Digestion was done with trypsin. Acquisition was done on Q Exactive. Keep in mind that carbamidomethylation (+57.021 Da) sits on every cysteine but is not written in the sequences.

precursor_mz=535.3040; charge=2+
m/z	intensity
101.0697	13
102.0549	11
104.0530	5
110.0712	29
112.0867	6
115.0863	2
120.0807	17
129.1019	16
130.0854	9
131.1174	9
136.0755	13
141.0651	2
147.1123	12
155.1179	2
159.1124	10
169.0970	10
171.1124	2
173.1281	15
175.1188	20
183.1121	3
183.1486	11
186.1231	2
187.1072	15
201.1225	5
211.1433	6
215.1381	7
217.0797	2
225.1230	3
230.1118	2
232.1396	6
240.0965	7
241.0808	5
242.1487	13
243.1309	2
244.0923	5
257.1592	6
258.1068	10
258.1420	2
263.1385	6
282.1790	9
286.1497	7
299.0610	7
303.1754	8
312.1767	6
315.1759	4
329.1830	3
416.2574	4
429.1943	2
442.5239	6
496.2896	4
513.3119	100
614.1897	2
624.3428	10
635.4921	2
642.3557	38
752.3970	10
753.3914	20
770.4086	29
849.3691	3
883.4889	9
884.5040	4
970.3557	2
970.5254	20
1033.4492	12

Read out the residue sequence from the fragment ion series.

The precursor ion (m/z 535.3040, charge 2+) has a neutral mass of 1068.593 Da.

Stepping through the y ions from the C-terminus, beginning from water plus a proton (19.018):
y1 175.1188: +156.1010 = R
y2 232.1396: +57.0208 = G
y3 303.1754: +71.0358 = A
y4 416.2574: +113.0820 = L/I
y5 513.3119: +97.0545 = P
y6 642.3557: +129.0438 = E
y7 770.4086: +128.0529 = Q
y8 883.4889: +113.0803 = L/I
y9 970.5254: +87.0365 = S
Remaining mass between the last y ion and MH+: 99.08 = V

The spectrum is assigned to VSLQEPIAGR, calculated mass 1068.593 Da. Telling L from I takes more than these masses.

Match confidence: high
Peak identities: 101.0697 = Imm-Q; 102.0549 = Imm-E; 112.0867 = Imm-R-NH3; 159.1124 = a2; 169.0970 = b2-H2O; 173.1281 = internal-SL-CO; 175.1188 = y1; 183.1121 = internal-SL-H2O; 183.1486 = internal-PI-CO; 187.1072 = b2; 201.1225 = internal-SL; 211.1433 = internal-PI; 230.1118 = internal-QE-CO; 232.1396 = y2; 240.0965 = internal-QE-H2O; 242.1487 = internal-LQ; 257.1592 = y5^2; 258.1068 = internal-QE; 282.1790 = b3-H2O; 286.1497 = y3-NH3; 303.1754 = y3; 416.2574 = y4; 496.2896 = y5-NH3; 513.3119 = y5; 624.3428 = y6-H2O; 642.3557 = y6; 752.3970 = y7-H2O; 753.3914 = y7-NH3; 770.4086 = y7; 883.4889 = y8; 970.5254 = y9